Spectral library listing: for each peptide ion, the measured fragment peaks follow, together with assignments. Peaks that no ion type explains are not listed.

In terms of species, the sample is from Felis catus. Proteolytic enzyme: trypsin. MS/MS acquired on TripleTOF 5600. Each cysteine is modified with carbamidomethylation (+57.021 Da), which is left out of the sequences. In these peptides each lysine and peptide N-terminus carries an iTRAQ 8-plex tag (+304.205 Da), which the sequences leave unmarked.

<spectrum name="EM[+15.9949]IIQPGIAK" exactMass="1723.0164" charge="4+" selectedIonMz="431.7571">
<mz_values>406.2583 434.2609 451.3199 522.3634 581.3063 666.3724 694.3663 807.4547 935.5301</mz_values>
<intensity_values>21 68 80 59 100 50 70 18 20</intensity_values>
<assignment>"a1" "b1" "y1" "y2" "b2" "a3" "b3" "b4" "b5"</assignment>
</spectrum>
Chance of being right: 99%

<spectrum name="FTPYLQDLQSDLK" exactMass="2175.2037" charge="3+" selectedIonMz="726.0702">
<mz_values>136.0745 233.1275 244.0934 261.1241 424.2819 451.3217 452.2780 535.3132 553.3273 564.3951 679.4264 766.4568 813.4396 876.5090 894.5328 898.5307 926.5331 1054.5851 1169.6222 1282.7142</mz_values>
<intensity_values>15 12 18 16 15 74 89 77 100 47 23 35 88 14 20 19 36 16 18 9</intensity_values>
<assignment>"Imm-Y" "int. PY-28" "int. QD" "int. PY" "a1" "y1" "b1" "b2-18" "b2" "y2" "y3" "y4" "b4" "y5-18" "y5" "a5" "b5" "b6" "b7" "b8"</assignment>
</spectrum>
Chance of being right: 99%